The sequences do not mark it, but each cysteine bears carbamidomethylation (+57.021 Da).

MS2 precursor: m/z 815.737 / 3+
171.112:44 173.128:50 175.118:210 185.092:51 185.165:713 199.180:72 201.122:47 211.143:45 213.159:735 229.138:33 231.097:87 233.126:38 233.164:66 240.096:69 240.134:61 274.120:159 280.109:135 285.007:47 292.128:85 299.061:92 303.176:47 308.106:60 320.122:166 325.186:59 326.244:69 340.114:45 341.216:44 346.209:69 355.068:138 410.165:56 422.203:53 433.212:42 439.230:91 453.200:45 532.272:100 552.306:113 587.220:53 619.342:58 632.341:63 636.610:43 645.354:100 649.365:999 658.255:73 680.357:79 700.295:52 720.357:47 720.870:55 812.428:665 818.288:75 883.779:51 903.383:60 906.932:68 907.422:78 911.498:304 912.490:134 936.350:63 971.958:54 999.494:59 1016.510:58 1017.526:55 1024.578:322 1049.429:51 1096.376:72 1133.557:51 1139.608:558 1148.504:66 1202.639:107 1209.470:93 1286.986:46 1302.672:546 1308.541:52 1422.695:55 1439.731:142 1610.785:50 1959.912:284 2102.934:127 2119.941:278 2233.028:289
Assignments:
175.118  y(1) +R
439.230  y(3) +TY
552.306  y(4) +I
649.365  y(5) +P
325.186  y(5)++
812.428  y(6) +Y
911.498  y(7) +V
1024.578  y(8) +I
1139.608  y(9) +D
1302.672  y(10) +Y
1439.731  y(11) +H
720.357  y(11)++
1610.785  y(13) +GN
906.932  y(15)++ +SN[+0.9840]
1959.912  y(16) +F
2119.941  y(17) +C
2233.028  y(18) +L
213.159  b(2) +VL
326.244  b(3) +L
422.203  y(3)-NH3
632.341  y(5)-NH3
1422.695  y(11)-NH3
971.958  y(16)-NH3++
2102.934  y(17)-NH3
185.165  a(2)
211.143  internal PI
274.120  internal LC
280.109  internal CF-CO
308.106  internal CF
Assignment: VLLCFSN[+0.9840]GNHYDIVYPITYR (highly likely, 90%)
Mods: deamidation on N7
Matched intensity: 69%
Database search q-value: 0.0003
Source protein: ubiquitinyl hydrolase 1 (Otud4, A0ABK0LA32)
Protein positions: 139-158
Residues whose order the peaks leave open: V1-L2, S6-N7, G8-N9, T18-Y19

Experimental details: The sample comes from Rattus norvegicus. Sample details: material: bone marrow mesenchymal stem cells (lysate); pull-down: anti-IPO7 antibody; extract: immunoprecipitate. Proteolysis was carried out with trypsin. Recorded on Q Exactive. The peak lists were processed by MaxQuant, which moves fragments of known charge to their 1+ m/z.